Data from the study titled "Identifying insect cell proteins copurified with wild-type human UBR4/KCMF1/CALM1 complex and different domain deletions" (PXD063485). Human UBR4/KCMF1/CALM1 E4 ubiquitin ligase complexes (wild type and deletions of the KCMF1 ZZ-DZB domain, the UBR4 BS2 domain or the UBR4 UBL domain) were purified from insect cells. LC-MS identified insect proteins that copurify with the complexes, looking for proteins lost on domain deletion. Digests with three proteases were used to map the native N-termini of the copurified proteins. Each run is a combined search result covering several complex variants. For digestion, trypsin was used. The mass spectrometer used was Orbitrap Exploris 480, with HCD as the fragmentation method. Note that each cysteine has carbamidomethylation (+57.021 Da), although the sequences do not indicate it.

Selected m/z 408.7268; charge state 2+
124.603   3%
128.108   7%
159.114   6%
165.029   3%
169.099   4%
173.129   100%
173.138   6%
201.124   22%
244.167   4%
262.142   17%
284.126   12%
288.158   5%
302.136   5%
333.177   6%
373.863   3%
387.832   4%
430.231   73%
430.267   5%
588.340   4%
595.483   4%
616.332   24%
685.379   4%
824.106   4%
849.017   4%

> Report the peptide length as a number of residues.
It has 8 residues.

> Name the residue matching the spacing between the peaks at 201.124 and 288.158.
The residue matching the gap of 87.034 is serine (S), residue mass 87.032.

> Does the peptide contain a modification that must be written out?
Modifications to report: none.

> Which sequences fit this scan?
SISVPADK
Confidence: 99%

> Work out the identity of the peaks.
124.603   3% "?"
128.108   7% "?"
159.114   6% "?"
165.029   3% "?"
169.099   4% "int. PA"
173.129   100% "a2"
173.138   6% "?"
201.124   22% "b2"
244.167   4% "?"
262.142   17% "y2"
284.126   12% "int. PAD"
288.158   5% "b3"
302.136   5% "?"
333.177   6% "y3"
373.863   3% "?"
387.832   4% "?"
430.231   73% "y4"
430.267   5% "?"
588.340   4% "?"
595.483   4% "?"
616.332   24% "y6"
685.379   4% "?"
824.106   4% "?"
849.017   4% "?"

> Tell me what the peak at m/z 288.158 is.
m/z 288.158 represents b3, namely the first 3 residues (SIS), charge 1+.

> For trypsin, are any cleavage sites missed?
Zero missed sites.

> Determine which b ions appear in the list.
b2 and b3.

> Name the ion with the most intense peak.
The peak at m/z 173.129 is a2: the first 2 residues (SI), charge 1+, minus CO.